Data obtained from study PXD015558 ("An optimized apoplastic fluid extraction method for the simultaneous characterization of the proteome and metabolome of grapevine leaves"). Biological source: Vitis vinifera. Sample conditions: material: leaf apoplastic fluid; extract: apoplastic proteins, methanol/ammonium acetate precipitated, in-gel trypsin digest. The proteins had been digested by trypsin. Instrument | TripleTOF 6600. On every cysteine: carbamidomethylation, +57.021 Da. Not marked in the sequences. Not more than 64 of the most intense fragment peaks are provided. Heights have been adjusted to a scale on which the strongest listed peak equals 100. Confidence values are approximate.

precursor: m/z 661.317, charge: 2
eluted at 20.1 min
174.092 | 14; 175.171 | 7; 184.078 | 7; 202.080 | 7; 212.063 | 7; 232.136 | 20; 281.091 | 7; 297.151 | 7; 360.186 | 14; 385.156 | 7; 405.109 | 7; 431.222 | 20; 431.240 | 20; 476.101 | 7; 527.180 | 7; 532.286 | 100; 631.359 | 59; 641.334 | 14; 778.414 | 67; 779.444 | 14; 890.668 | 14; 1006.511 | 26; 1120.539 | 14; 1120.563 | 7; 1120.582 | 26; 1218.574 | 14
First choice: NSNNNFVTAQGR, 99%
Formula: C53H84N20O20
Intensity explained: 69%
Peak labels:
* 532.286 = y_5
* 778.414 = y_7
* 631.359 = y_6
* 1006.511 = y_9
* 232.136 = y_2
* 431.240 = y_4
* 174.092 = a_2
* 360.186 = y_3
* 1120.539 = y_10
* 184.078 = b_2-H2O
* 202.080 = b_2
* 527.180 = b_5-NH3